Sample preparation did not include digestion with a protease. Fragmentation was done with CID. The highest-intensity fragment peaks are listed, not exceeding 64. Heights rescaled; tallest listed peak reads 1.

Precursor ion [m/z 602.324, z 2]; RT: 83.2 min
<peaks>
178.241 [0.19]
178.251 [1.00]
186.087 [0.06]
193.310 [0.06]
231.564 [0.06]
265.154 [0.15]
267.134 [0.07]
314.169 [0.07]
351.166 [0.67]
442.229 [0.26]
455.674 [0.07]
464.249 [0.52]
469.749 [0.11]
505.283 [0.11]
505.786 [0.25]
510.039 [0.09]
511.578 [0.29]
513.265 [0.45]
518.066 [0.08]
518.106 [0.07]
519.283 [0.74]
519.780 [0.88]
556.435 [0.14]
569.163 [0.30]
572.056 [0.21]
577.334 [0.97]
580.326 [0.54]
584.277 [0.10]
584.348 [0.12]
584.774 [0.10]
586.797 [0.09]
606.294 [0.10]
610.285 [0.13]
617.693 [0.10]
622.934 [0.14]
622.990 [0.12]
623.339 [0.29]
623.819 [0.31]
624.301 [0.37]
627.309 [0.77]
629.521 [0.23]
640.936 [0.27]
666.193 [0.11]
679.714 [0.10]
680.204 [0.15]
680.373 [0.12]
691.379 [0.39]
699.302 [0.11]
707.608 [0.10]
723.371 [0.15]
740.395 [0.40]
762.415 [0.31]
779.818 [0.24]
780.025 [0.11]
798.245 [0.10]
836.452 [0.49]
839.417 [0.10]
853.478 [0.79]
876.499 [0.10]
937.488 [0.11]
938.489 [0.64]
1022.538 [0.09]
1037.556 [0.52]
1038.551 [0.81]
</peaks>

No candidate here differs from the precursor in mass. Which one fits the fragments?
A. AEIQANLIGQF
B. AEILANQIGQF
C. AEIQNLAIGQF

A
In terms of matched b and y ions, the counts are 12 for A, 6 for B and 8 for C.

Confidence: confident
Annotation: 186.087: int AN | 314.169: b3+ | 351.166: y3+ | 442.229: b4+ | 464.249: y4+ | 513.265: b5+ | 577.334: y5+ | 610.285: b6-NH3+ | 627.309: b6+ | 691.379: y6+ | 723.371: b7-NH3+ | 740.395: b7+ | 762.415: y7+ | 836.452: b8-NH3+ | 853.478: b8+ | 1038.551: b10+